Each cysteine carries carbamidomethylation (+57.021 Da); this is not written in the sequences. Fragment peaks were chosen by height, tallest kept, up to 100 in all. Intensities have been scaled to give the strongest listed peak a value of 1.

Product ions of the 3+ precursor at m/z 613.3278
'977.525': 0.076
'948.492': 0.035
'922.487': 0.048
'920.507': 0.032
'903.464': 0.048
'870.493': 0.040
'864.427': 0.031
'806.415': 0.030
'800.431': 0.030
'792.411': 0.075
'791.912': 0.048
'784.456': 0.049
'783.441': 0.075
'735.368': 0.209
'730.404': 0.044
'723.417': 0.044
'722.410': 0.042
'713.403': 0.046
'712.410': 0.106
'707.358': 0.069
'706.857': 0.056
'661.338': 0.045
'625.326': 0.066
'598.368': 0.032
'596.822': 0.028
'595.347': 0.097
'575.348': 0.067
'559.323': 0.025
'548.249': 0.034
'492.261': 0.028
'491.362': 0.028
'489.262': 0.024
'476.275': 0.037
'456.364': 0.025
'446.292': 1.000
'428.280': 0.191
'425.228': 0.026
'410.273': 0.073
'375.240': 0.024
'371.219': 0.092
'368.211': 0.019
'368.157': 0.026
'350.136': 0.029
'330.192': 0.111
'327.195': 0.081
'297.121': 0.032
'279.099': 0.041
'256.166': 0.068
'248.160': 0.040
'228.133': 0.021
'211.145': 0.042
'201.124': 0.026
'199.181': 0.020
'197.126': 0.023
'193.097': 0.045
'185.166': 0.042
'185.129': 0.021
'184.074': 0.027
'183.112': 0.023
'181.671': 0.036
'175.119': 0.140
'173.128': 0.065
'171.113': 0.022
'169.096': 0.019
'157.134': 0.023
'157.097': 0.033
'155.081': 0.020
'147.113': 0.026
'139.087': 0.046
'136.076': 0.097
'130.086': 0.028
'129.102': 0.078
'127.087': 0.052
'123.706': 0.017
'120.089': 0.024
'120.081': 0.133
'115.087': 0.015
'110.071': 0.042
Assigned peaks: 110.071 is immonium H, 129.102 is a2, 136.076 is immonium Y, 139.087 is b2-H2O, 157.097 is b2, 175.119 is y1, 256.166 is b3, 375.240 is y3, 489.262 is y9 2+, 575.348 is y5, 596.822 is y11 2+, 625.326 is y12 2+, 706.857 is y13 2+, 707.358 is y13 2+ M+1, 712.410 is y6, 735.368 is y14 2+, 783.441 is y7, 791.912 is y15 2+, 792.411 is y15 2+ M+1, 903.464 is y8-NH3, 920.507 is y8, 977.525 is y9
ID: VGVIGYGSQGHAHSLSLR - 99%
PTMs: none | Intensity explained: 31% | Cleavages seen: 13 of 17 | Source protein: Ketol-acid reductoisomerase (NADP(+)) (ilvC, P9WKJ7)

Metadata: The sample under study is from Mycobacterium tuberculosis H37Rv. Protein cleavage by trypsin. Source instrument: Orbitrap Eclipse.